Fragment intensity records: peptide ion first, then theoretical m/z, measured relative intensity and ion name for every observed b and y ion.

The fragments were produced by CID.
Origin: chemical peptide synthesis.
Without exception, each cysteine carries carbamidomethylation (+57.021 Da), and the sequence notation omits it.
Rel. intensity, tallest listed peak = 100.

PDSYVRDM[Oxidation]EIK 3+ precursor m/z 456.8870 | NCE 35
147.113 6 y1
213.087 13 b2
260.197 45 y2
300.119 3 b3
404.205 1 y6^2
417.193 16 b7^2
490.711 3 b8^2
535.271 8 y8^2
536.275 9 y4
555.232 59 b9^2
578.787 91 y9^2
611.774 9 b10^2
636.300 100 y10^2
651.302 1 y5
718.352 2 b6
833.379 2 b7

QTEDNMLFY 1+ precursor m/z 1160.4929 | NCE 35
359.156 4 b3
474.183 6 b4
573.274 8 y4
588.226 4 b5
687.317 14 y5
719.266 14 b6
802.344 2 y6
832.351 44 b7
931.387 8 y7
979.419 100 b8

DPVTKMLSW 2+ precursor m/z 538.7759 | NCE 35
205.097 28 y1
213.087 9 b2
271.153 4 b5^2
292.129 57 y2
312.155 33 b3
332.678 2 y5^2
405.213 4 y3
413.203 24 b4
432.736 18 y7^2
436.731 4 b8^2
481.262 21 y8^2
664.349 37 y5
672.339 11 b6
765.396 100 y6
785.423 71 b7
864.465 27 y7
872.455 60 b8

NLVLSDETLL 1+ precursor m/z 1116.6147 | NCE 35
327.203 1 b3
440.287 2 b4
527.319 2 b5
642.346 4 b6
677.335 2 y6
771.388 8 b7
790.419 7 y7
872.436 27 b8
889.488 3 y8
985.520 100 b9

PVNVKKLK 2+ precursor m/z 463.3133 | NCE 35
147.113 17 y1
197.128 33 b2
260.197 17 y2
311.171 33 b3
365.253 33 y6^2
388.292 25 y3
390.261 8 b7^2
410.240 42 b4
414.787 25 y7^2
516.387 25 y4
538.335 17 b5
615.455 25 y5
666.430 25 b6
729.498 100 y6
779.514 42 b7
828.567 17 y7

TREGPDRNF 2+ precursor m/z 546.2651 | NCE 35
166.086 4 y1
258.156 12 b2
387.199 18 b3
406.704 31 b7^2
436.230 92 y3
444.220 6 b4
463.726 73 b8^2
495.741 16 y8^2
648.310 8 y5
656.300 100 b6
705.331 39 y6
834.374 27 y7

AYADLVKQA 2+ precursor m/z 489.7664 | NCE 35
218.114 14 y2
235.108 25 b2
306.145 10 b3
346.208 37 y3
372.716 2 y7^2
381.213 1 b7^2
421.172 8 b4
445.277 100 y4
454.248 4 y8^2
534.256 21 b5
558.361 10 y5
633.324 47 b6
673.388 20 y6
744.425 44 y7
761.419 26 b7
889.478 9 b8

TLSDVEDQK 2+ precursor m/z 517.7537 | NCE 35
215.139 23 b2
275.171 6 y2
302.171 3 b3
390.198 6 y3
410.688 4 y7^2
417.198 6 b4
467.230 5 y8^2
618.309 5 y5
645.309 4 b6
733.336 8 y6
760.336 8 b7
820.368 100 y7
888.395 3 b8

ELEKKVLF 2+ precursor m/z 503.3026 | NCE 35
166.086 47 y1
243.134 25 b2
279.170 69 y2
317.718 25 y5^2
364.221 6 b6^2
372.177 16 b3
378.239 6 y3
382.239 25 y6^2
420.763 50 b7^2
438.781 100 y7^2
506.334 9 y4
628.366 16 b5
634.429 94 y5
727.435 34 b6
763.471 78 y6
840.519 44 b7

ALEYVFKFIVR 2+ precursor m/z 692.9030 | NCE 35
274.187 3 y2
314.171 13 b3
387.271 10 y3
405.255 3 y6^2
454.789 4 y7^2
477.234 16 b4
534.340 50 y4
536.321 61 y8^2
576.303 15 b5
600.842 55 y9^2
657.384 16 y10^2
662.435 34 y5
723.371 7 b6
809.503 100 y6
851.466 2 b7
908.572 48 y7
998.535 7 b8
1071.635 24 y8
1111.619 4 b9
1200.678 15 y9
1210.687 6 b10

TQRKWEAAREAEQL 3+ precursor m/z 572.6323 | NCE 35
230.114 6 b2
350.698 19 b5^2
386.215 17 b3
389.203 3 y3
408.714 3 y7^2
415.219 32 b6^2
444.233 3 y8^2
450.738 57 b7^2
460.240 3 y4
486.257 40 b8^2
508.754 1 y9^2
514.310 23 b4
589.283 1 y5
601.794 5 y10^2
628.828 5 b10^2
665.841 5 y11^2
700.389 12 b5
728.868 3 b12^2
743.892 16 y12^2
745.384 100 y6
807.921 3 y13^2
816.421 75 y7
829.432 14 b6
887.458 51 y8
900.469 12 b7
971.506 8 b8
1016.501 9 y9